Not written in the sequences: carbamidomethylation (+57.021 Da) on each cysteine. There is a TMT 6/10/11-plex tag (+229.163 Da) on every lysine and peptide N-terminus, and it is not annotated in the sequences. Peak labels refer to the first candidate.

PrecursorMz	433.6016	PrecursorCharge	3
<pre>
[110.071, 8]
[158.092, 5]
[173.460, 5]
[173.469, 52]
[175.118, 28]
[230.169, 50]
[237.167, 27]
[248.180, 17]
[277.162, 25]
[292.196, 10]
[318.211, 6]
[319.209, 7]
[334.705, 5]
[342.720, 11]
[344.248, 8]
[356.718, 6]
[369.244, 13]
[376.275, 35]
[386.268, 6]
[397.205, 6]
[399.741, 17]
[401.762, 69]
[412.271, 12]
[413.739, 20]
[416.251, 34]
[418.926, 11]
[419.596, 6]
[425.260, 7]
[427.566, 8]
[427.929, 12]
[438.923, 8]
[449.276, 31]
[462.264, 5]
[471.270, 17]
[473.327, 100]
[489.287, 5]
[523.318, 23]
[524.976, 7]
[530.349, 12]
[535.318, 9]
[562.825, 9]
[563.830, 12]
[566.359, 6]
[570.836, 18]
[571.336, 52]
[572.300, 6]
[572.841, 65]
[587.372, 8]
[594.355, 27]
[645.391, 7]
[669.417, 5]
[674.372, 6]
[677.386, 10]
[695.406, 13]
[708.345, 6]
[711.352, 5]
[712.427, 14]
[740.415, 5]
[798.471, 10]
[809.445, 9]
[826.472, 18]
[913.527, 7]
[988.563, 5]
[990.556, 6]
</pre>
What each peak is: 376.275 -> y1, 473.327 -> y2, 237.167 -> y2++, 587.372 -> y3, 913.527 -> y7, 386.268 -> b1, 712.427 -> b5, 356.718 -> b5++, 826.472 -> b6, 413.739 -> b6++, 462.264 -> b7++, 798.471 -> y6-H2O, 523.318 -> b3-NH3, 594.355 -> b4-NH3, 695.406 -> b5-NH3, 809.445 -> b6-NH3, 427.929 -> p-NH3+++, 230.169 -> intact tag
Putative peptide: RPGATNPK
ID confidence: good
Molecular formula: C51[13C]8H101N15[15N]2O15 | Mass error: -3.3 ppm | Explained intensity: 36% | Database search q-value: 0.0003 | Species: Chaetomium thermophilum | Neutral mass: 1297.783 Da

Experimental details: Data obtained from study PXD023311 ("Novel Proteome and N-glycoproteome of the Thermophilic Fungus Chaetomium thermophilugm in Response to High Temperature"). Organism: Thermochaetoides thermophila. Conditions of this sample: strain: CGMCC 3.17990; material: mycelium; medium: CCM medium; time: 3 days growth; temperature: 30, 50 and 55 °C mixed in one TMT set; fraction: 6. Proteolysis: trypsin. Fragment spectra were generated by HCD and measured on Q Exactive Plus.